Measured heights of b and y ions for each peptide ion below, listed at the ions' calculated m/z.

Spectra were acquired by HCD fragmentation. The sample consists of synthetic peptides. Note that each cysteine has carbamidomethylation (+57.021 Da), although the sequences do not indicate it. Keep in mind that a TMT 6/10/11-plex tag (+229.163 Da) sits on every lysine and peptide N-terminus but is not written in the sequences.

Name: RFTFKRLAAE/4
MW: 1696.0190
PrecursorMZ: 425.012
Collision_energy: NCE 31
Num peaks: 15
148.060 100 y1
193.639 51 b1++
219.098 40 y2
267.173 6 b2++
317.697 11 b3++
380.243 17 b5+++
391.232 3 b4++
432.276 20 b6+++
458.793 17 y6++
469.971 6 b7+++
493.650 14 b8+++
517.329 14 b9+++
532.327 26 y7++
582.851 31 y8++
656.385 26 y9++

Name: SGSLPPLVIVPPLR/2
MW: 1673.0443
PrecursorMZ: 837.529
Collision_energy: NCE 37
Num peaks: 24
175.119 25 y1
288.203 1 y2
317.202 18 b1
374.224 13 b2
385.256 3 y3
461.256 97 b3
482.309 62 y4
502.337 2 y9++
550.863 19 y10++
574.340 100 b4
581.377 12 y5
671.393 7 b5
694.461 11 y6
793.529 8 y7
881.529 13 b7
906.614 3 y8
980.598 16 b8
1003.666 17 y9
1093.682 12 b9
1100.719 80 y10
1192.750 11 b10
1213.803 7 y11
1300.835 4 y12
1357.857 9 y13

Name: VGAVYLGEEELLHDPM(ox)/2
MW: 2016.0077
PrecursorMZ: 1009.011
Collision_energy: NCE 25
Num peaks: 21
263.106 22 y2
329.239 4 b1
378.133 8 y3
457.297 3 b3
515.192 17 y4
556.366 5 b4
628.276 4 y5
719.429 4 b5
741.360 2 y6
820.448 19 b13++
832.513 5 b6
870.403 1 y7
877.962 100 b14++
889.534 1 b7
926.488 3 b15++
1018.577 2 b8
1147.620 2 b9
1276.662 3 b10
1389.746 4 b11
1502.830 6 b12
1754.916 1 b14

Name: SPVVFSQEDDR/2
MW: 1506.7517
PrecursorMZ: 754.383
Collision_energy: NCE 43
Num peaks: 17
175.119 98 y1
290.146 100 y2
317.202 62 b1
405.173 12 y3
414.255 4 b2
513.323 43 b3
534.215 4 y4
612.392 33 b4
662.274 3 y5
749.306 7 y6
759.460 7 b5
846.492 3 b6
896.374 7 y7
995.443 6 y8
1094.511 2 y9
1191.564 11 y10
1333.647 3 b10

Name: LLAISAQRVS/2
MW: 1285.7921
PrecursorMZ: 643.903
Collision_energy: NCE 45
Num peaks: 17
106.050 2 y1
205.118 4 y2
343.254 84 b1
361.219 8 y3
456.338 62 b2
489.278 3 y4
527.375 100 b3
541.848 14 b8++
560.315 8 y5
640.460 45 b4
647.347 11 y6
727.492 34 b5
760.431 9 y7
798.529 7 b6
831.468 16 y8
926.587 14 b7
944.552 20 y9

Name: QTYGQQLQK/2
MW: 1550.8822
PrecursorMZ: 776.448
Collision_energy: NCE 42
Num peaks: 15
358.229 100 b1
376.276 78 y1
459.276 61 b2
504.334 59 y2
617.418 41 y3
622.340 29 b3
679.361 28 b4
745.477 21 y4
807.420 42 b5
930.557 29 y6
935.478 44 b6
1048.562 17 b7
1093.620 14 y7
1176.621 10 b8
1194.668 17 y8

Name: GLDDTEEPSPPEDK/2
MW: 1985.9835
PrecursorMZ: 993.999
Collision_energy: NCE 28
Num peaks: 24
287.192 5 b1
376.276 98 y1
400.276 11 b2
491.303 20 y2
515.303 48 b3
620.345 2 y3
630.330 70 b4
717.398 15 y4
731.377 10 b5
814.451 83 y5
860.420 35 b6
901.483 8 y6
989.462 100 b7
998.536 92 y7
1086.515 7 b8
1127.578 14 y8
1173.547 39 b9
1256.621 6 y9
1270.600 3 b10
1357.668 30 y10
1472.695 19 y11
1496.695 6 b12
1587.722 3 y12
1611.722 25 b13

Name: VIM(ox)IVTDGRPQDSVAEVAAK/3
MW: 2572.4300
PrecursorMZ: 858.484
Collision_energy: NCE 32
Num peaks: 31
329.239 21 b1
376.276 33 y1
442.323 14 b2
447.313 10 y2
518.350 11 y3
589.358 3 b3
615.858 8 b9++
617.418 7 y4
672.372 2 y11++
702.442 3 b4
728.413 2 b11++
746.461 6 y5
778.933 100 y13++
785.927 23 b12++
801.511 3 b5
817.498 9 y6
829.443 6 b13++
836.447 18 y14++
886.971 7 y15++
914.495 4 b15++
916.567 4 y7
936.505 8 y16++
979.017 4 b16++
993.047 7 y17++
1003.599 25 y8
1017.585 21 b7
1064.069 3 b18++
1066.565 6 y18++
1099.588 4 b19++
1123.107 9 y19++
1343.737 6 y11

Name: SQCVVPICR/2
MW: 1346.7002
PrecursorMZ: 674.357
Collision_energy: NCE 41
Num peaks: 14
175.119 69 y1
317.202 29 b1
335.150 16 y2
445.261 31 b2
448.234 3 y3
545.286 55 y4
605.291 100 b3
644.355 18 y5
704.360 88 b4
743.423 10 y6
803.428 52 b5
903.454 14 y7
1013.565 4 b7
1031.512 8 y8

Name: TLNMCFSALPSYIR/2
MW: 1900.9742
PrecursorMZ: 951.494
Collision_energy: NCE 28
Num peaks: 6
175.119 50 y1
331.218 100 b1
444.302 100 b2
558.345 50 b3
635.351 100 y5
1267.638 50 b9

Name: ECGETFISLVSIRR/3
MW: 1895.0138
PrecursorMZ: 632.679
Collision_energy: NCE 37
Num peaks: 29
175.119 86 y1
222.656 2 y3++
266.172 5 y4++
315.706 7 y5++
331.220 9 y2
359.213 14 b1
372.248 13 y6++
415.764 19 y7++
444.304 5 y3
472.306 13 y8++
519.243 10 b2
531.336 31 y4
545.840 6 y9++
576.265 16 b3
596.364 18 y10++
630.405 24 y5
689.396 8 y12++
705.307 56 b4
743.489 11 y6
806.355 100 b5
830.521 37 y7
861.458 34 b13++
943.605 9 y8
953.424 82 b6
1066.508 12 b7
1090.673 3 y9
1153.540 15 b8
1266.624 3 b9
1365.692 3 b10